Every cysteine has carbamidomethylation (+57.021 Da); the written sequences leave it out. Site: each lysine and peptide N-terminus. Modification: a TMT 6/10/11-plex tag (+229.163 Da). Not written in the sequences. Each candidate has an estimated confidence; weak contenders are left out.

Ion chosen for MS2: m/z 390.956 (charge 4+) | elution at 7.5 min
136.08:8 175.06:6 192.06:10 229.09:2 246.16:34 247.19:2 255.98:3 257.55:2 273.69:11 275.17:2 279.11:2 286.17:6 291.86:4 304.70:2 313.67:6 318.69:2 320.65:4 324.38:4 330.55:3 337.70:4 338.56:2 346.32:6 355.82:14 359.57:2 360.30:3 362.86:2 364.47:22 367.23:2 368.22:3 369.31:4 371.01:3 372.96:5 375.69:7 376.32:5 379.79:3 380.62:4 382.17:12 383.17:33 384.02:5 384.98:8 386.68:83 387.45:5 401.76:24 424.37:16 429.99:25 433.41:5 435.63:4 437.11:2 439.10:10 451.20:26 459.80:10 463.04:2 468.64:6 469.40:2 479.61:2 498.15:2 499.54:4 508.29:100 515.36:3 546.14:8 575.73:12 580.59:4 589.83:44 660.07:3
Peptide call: RQCQVNYHAR
Confidence: 0.99
Close rivals: n/a
Chemical formula: C62[13C]4H106N23[15N]O18S; Calculated monoisotopic mass: 1559.7942 Da; Explained intensity: 59%; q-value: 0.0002; Protein: Mitochondrial outer membrane protein SLC25A46 (Slc25a46, Q9CQS4); Location: 125-134; Taxon: Mus musculus; Precursor neutral mass: 1559.795 Da
Annotation: 136.08 imm Y; 175.06 y1; 192.06 y3^2; 246.16 y2; 273.69 y4^2; 383.17 y3; 384.02 y3 isotope; 386.68 prec-H2O^4; 401.76 b4^2; 451.20 b5^2; 508.29 b6^2; 546.14 y4; 589.83 b7^2

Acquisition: Sample origin: Mus musculus. Peptides were produced with trypsin as the protease. Fragmentation technique: CID. Fragment tolerance: 0.5 m/z.